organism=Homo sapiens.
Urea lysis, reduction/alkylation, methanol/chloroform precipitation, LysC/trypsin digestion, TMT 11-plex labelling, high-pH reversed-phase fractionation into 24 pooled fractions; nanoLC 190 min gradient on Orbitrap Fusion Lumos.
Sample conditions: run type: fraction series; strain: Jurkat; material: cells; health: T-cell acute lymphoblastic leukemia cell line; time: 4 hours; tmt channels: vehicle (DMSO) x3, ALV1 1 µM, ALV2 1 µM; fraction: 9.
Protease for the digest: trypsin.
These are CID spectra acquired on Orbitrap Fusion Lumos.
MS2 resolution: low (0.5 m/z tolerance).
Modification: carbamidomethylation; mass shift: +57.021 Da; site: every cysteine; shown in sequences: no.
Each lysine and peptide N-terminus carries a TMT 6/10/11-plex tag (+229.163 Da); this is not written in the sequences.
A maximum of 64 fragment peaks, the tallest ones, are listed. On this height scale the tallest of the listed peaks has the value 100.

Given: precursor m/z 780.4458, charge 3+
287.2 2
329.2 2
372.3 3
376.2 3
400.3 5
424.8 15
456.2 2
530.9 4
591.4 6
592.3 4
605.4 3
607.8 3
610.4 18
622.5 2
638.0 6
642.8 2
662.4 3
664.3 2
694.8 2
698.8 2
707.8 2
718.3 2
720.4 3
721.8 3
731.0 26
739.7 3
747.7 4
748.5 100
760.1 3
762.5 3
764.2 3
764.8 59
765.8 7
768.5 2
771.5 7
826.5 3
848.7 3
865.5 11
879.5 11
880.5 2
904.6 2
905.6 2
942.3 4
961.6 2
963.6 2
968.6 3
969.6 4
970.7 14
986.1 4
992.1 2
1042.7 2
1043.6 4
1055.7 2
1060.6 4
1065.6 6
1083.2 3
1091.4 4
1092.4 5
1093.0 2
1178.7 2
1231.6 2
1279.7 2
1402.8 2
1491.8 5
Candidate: GLPLPGDGEITPDLLPRPPR (99%)
Formula: C103[13C]4H176N27[15N]O30 | Error: -2.4 ppm | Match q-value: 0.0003 | Protein: Sphingosine kinase 2 (SPHK2, Q9NRA0) | Location: 163-182 | Organism: Homo sapiens | Observed mass: 2338.316 Da | Order not shown by the fragments: P3-L4, P5-D7, G8-E9, L14-R17
Annotation:
287.2 2 b1
329.2 2 n/a
372.3 3 a2
376.2 3 n/a
400.3 5 b2
424.8 15 y7^2+
456.2 2 n/a
530.9 4 y9^2+
591.4 6 n/a
592.3 4 n/a
605.4 3 y5-17
607.8 3 n/a
610.4 18 b4
622.5 2 n/a
638.0 6 y11^2+
642.8 2 n/a
662.4 3 n/a
664.3 2 n/a
694.8 2 n/a
698.8 2 n/a
707.8 2 n/a
718.3 2 n/a
720.4 3 n/a
721.8 3 n/a
731.0 26 y13^2+
739.7 3 n/a
747.7 4 n/a
748.5 100 n/a
760.1 3 n/a
762.5 3 n/a
764.2 3 n/a
764.8 59 n/a
765.8 7 n/a
768.5 2 n/a
771.5 7 n/a
826.5 3 n/a
848.7 3 y7
865.5 11 y16^2+
879.5 11 b7
880.5 2 b7 iso1
904.6 2 n/a
905.6 2 n/a
942.3 4 n/a
961.6 2 n/a
963.6 2 y8
968.6 3 n/a
969.6 4 n/a
970.7 14 y18^2+
986.1 4 b17^2+
992.1 2 n/a
1042.7 2 n/a
1043.6 4 y9-17
1055.7 2 n/a
1060.6 4 y9
1065.6 6 b9
1083.2 3 b19^2+
1091.4 4 n/a
1092.4 5 n/a
1093.0 2 n/a
1178.7 2 b10
1231.6 2 n/a
1279.7 2 b11
1402.8 2 n/a
1491.8 5 b13